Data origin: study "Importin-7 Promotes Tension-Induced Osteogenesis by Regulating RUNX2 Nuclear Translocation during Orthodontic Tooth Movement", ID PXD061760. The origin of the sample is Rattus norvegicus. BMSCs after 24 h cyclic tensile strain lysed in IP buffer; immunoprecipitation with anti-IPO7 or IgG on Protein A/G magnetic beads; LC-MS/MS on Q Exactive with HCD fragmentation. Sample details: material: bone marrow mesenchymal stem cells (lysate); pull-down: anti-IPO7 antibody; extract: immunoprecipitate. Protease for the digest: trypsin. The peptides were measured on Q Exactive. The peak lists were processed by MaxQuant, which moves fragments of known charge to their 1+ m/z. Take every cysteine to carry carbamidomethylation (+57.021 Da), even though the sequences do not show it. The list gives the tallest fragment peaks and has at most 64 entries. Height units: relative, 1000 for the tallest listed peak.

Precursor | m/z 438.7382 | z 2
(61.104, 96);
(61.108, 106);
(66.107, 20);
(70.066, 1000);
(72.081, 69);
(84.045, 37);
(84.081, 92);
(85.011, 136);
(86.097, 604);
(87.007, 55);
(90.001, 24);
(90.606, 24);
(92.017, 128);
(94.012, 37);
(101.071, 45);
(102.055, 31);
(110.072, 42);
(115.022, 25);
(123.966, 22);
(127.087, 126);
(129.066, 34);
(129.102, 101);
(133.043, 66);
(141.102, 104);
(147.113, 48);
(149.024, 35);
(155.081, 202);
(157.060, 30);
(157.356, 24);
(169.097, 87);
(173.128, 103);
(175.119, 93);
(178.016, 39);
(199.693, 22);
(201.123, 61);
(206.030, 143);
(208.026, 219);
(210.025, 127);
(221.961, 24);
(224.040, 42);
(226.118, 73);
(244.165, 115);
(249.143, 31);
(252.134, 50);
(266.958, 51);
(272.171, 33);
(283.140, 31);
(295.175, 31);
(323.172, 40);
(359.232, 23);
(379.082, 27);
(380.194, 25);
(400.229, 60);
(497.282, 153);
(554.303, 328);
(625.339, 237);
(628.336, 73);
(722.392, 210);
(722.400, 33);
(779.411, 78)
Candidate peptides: unidentified